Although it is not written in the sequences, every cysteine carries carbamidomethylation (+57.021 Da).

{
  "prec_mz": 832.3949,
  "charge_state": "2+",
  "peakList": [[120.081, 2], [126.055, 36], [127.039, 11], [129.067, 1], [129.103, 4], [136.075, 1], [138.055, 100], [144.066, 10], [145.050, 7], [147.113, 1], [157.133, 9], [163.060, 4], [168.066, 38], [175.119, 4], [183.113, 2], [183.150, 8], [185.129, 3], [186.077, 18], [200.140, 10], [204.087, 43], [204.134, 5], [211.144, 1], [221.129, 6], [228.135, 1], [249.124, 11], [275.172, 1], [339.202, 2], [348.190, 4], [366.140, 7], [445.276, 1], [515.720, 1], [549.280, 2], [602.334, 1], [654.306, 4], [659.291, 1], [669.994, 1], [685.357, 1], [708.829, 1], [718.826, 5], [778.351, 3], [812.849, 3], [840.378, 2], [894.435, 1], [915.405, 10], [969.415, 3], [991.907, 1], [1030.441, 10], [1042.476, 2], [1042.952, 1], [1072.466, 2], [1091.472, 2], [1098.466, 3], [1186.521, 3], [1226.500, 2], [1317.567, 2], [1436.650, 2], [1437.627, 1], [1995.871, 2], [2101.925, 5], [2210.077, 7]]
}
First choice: NIPIQEEADASYEGK - 0.90
Formula: C71H110N18O28
Monoisotopic mass: 1662.7737 Da
Share of listed intensity explained: 10%
Bond coverage: 8 of 14
Protein's organism: Trypanosoma brucei
Residues the ladder does not order: N1-I2, P3-I4, A8-D9, A10-E13
Interpreted peaks: 147.113 = y1, 204.134 = y2, 654.306 = y6, 840.378 = y8, 969.415 = y9, 1098.466 = y10, 1226.500 = y11, 1436.650 = y13, 718.826 = y13(2+), 228.135 = b2, 129.103 = y1-18, 200.140 = a2, 136.075 = imm Y

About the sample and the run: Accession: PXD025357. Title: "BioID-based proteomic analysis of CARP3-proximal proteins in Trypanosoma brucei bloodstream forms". Sample: Trypanosoma brucei. Sample conditions: material: cells; time: bloodstream form. Enzyme used for proteolysis: trypsin. Measured on Q Exactive. These are deconvoluted peaks, so an ion of higher charge, the precursor included, can appear at its 1+ m/z.